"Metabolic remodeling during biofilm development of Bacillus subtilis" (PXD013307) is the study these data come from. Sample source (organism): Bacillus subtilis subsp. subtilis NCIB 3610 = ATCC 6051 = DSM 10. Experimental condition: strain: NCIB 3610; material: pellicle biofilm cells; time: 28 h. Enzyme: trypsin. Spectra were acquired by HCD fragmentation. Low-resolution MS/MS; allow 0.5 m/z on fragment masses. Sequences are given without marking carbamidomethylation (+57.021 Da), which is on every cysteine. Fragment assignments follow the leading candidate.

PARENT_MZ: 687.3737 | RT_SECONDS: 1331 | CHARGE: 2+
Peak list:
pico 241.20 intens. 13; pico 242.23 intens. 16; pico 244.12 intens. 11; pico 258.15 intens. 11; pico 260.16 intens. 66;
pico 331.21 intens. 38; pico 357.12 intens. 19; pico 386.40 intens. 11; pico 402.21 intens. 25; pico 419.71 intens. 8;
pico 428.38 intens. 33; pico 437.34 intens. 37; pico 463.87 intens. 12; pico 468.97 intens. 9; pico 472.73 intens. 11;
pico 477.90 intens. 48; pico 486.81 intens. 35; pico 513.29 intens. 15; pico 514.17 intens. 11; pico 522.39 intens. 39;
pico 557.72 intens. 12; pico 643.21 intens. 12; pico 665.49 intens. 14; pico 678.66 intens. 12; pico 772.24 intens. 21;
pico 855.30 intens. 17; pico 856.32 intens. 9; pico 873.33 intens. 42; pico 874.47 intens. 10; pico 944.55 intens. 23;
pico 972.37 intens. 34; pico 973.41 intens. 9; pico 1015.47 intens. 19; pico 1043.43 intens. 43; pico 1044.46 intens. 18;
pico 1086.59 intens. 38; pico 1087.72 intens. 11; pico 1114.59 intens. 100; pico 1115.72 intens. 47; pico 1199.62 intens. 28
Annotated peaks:
- 241.20: b2-NH3
- 258.15: b2
- 260.16: y2
- 331.21: y3
- 357.12: y7-H2O++
- 402.21: y4
- 437.34: b7++
- 486.81: b8++
- 514.17: b4
- 522.39: b9++
- 557.72: b10++
- 643.21: b5
- 772.24: b6
- 855.30: b7-H2O
- 873.33: b7
- 874.47: b7 isotope
- 972.37: b8
- 973.41: b8 isotope
- 1015.47: a9
- 1043.43: b9
- 1044.46: b9 isotope
- 1114.59: b10
- 1115.72: b10 isotope
- 1199.62: a11
Best candidate: TRQQEETVAALK, probability 99%
Modifications: none
Elemental formula: C57H100N18O21
Monoisotopic mass: 1372.7310 Da
Intensity explained: 72%
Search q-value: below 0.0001
Species: Bacillus subtilis
Observed mass: 1372.733 Da
Stretches of unproven order: T1-R2, L11-K12